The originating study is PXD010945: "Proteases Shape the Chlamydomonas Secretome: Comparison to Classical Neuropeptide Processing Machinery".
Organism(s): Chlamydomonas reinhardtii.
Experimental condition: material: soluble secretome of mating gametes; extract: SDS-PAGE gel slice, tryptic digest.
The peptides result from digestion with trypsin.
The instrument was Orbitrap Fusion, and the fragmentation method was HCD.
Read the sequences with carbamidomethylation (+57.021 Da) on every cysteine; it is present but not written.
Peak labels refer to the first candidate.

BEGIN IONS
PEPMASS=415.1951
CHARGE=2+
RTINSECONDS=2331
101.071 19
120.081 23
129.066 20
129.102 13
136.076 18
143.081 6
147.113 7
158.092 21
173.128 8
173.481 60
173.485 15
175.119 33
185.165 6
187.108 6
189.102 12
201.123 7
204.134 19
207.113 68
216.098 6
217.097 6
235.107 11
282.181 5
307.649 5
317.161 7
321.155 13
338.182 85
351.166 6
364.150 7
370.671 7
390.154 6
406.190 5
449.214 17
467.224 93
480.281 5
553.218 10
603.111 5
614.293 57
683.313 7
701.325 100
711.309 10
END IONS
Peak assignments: [(175.119, "y1 +R"), (338.182, "y2 +Y"), (467.224, "y3 +E"), (614.293, "y4 +F"), (307.649, "y4^2"), (701.325, "y5 +S"), (351.166, "y5^2"), (129.066, "b2 +GA"), (216.098, "b3 +S"), (158.092, "y1-NH3"), (321.155, "y2-NH3"), (449.214, "y3-H2O"), (683.313, "y5-H2O"), (101.071, "a2"), (406.190, "precursor-H2O^2"), (207.113, "internal SF-CO"), (217.097, "internal SF-H2O"), (235.107, "internal SF"), (364.150, "internal SFE"), (120.081, "immonium F"), (136.076, "immonium Y")]
Hits:
1. GASFEYR [99%]
Molecular formula: C37H52N10O12 | Calculated mass: 828.3766 Da | Matched intensity: 74% | Backbone bonds with an ion: 5 of 6 | From protein: Serine/threonine-protein phosphatase 2A 55 kDa regulatory subunit B (CHLRE_01g055420v5, A8JCR1) | Residues: 77-83 | Precursor neutral mass: 828.376 Da | Order not fixed by the main ion series: G1-A2